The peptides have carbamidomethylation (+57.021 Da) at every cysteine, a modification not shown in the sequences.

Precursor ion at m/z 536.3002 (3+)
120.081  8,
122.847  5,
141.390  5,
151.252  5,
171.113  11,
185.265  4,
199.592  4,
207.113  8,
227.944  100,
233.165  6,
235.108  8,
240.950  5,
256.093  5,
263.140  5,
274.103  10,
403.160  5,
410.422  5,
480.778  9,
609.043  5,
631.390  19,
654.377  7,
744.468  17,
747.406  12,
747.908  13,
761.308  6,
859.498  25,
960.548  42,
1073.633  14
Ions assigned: 631.390: y5, 744.468: y6, 859.498: y7, 960.548: y8, 480.778: y8(2+), 1073.633: y9, 654.377: y11(2+), 747.406: y13(2+), 171.113: b2, 207.113: internal-SF-CO, 235.108: internal-SF, 256.093: internal-GES-H2O, 274.103: internal-GES, 120.081: Imm-F, 747.908: y13(2+) iso1
Top hit: IGESFLTDLSQLRK, near certain, 99%
Elemental formula: C71H119N19O23 | Monoisotopic mass: 1605.8726 Da | Error: +3.8 ppm | Cleavages seen: 8 of 13 | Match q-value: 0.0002 | Order not fixed by the main ion series: S4-F5, S10-K14

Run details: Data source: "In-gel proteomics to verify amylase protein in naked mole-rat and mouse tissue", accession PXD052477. Organisms in this study: Mus musculus and Heterocephalus glaber. Cleaved with trypsin. Tandem mass spectra were obtained on Orbitrap Exploris 480 by means of HCD fragmentation.